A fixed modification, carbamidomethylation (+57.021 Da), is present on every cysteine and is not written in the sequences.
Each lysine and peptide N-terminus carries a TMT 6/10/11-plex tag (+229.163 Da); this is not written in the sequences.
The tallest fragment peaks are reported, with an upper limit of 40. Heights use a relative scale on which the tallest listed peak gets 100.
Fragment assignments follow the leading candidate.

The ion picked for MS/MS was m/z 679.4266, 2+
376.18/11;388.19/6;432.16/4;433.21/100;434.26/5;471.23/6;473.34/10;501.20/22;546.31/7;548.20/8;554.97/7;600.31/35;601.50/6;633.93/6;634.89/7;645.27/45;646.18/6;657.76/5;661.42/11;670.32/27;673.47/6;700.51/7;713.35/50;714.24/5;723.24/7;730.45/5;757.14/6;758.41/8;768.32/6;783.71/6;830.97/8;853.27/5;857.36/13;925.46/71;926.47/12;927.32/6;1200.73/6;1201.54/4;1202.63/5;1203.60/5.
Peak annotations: 376.18 y1; 433.21 y2; 548.20 y3; 645.27 y4; 758.41 y5; 857.36 y6; 388.19 b2; 501.20 b3; 600.31 b4; 713.35 b5; 925.46 b7; 473.34 a3; 670.32 precursor-18^2; 434.26 y2 M+1; 601.50 b4 M+1; 646.18 y4 M+1; 714.24 b5 M+1; 926.47 b7 M+1
Call: TGIVLPN(deam)GK (very high, 99%)
PTMs: deamidation on N7
Elemental formula: C56[13C]8H110N12[15N]2O17
Calculated monoisotopic mass: 1356.8382 Da
Precursor error: +0.3 ppm
Share of listed intensity explained: 76%
Bond coverage: 7 of 8
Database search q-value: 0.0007
Protein match: Microtubule-associated protein 1A (MAP1A, P78559)
Position in protein: 227-235
Taxon: Homo sapiens
Observed mass: 1356.839 Da
Residues the ladder does not order: T1-G2

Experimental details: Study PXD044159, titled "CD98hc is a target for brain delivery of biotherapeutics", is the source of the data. Taxon: Homo sapiens. Proteins were proteolysed with trypsin. Precursors were fragmented using CID; instrument: Orbitrap Fusion. Fragment masses are of low resolution, good to about 0.5 m/z.